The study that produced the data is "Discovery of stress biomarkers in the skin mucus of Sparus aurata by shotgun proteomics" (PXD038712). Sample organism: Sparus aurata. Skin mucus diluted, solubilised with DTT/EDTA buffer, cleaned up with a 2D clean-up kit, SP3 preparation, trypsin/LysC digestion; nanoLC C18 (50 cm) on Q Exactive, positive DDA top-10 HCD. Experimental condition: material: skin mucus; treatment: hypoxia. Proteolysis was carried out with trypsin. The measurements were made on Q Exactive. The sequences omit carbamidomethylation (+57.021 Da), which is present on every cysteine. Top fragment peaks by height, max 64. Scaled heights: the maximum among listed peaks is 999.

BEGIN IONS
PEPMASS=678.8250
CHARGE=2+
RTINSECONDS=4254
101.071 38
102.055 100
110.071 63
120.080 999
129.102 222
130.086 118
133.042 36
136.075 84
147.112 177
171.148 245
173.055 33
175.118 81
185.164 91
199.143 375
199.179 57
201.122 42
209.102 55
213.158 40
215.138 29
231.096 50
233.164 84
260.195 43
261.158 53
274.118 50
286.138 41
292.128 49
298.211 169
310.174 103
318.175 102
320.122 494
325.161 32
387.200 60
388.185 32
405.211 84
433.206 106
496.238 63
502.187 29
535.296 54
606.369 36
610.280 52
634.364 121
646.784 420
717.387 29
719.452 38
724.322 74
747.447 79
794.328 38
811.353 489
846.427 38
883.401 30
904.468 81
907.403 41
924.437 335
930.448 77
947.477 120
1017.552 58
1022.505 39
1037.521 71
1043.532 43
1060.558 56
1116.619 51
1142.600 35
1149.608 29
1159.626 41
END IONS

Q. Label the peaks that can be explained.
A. y1 +K = 147.112, y2 +Y = 310.174, y4 +GE = 496.238, y5 +N = 610.280, y6 +N = 724.322, y7 +S = 811.353, y8 +I = 924.437, y9 +L = 1037.521, b2 +GD = 173.055, b3 +F = 320.122, b4 +L = 433.206, y1-H2O = 129.102, y1-NH3 = 130.086, y7-NH3 = 794.328, y8-NH3 = 907.403, a3 = 292.128, a4 = 405.211, internal IS = 201.122, internal FL-CO = 233.164, internal FL = 261.158, immonium E = 102.055, immonium F = 120.080, immonium Y = 136.075

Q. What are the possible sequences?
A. GDFLISNNGEYK
Confidence: confident